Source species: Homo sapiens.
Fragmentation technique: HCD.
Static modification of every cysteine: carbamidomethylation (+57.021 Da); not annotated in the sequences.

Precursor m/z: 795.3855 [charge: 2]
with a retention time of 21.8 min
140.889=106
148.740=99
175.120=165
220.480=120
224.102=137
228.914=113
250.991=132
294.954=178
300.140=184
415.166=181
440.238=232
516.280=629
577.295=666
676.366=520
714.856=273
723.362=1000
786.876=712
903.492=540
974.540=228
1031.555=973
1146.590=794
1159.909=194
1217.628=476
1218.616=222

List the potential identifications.
GSPMAN(+0.98)GAGAVVHHQR
Estimated probability: 99%

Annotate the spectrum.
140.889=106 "?"
148.740=99 "?"
175.120=165 "y1+"
220.480=120 "?"
224.102=137 "b3-H2O+"
228.914=113 "?"
250.991=132 "?"
294.954=178 "?"
300.140=184 "internal PMA"
415.166=181 "internal PMAN(+0.98)"
440.238=232 "y3+"
516.280=629 "y10++"
577.295=666 "y4+"
676.366=520 "y5+"
714.856=273 "y14-NH3++"
723.362=1000 "y14++"
786.876=712 "prec-NH3++"
903.492=540 "y8+"
974.540=228 "y9+"
1031.555=973 "y10+"
1146.590=794 "y11+"
1159.909=194 "?"
1217.628=476 "y12+"
1218.616=222 "?"

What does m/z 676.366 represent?
It is y5+ at m/z 676.366: the last 5 residues (VHHQR), charge 1+.

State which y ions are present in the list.
y1, y3, y4, y5, y8, y9, y10, y11, y12 and y14.

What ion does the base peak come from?
m/z 723.362 is assigned as y14++, that is, the last 14 residues (PMANGAGAVVHHQR), charge 2+.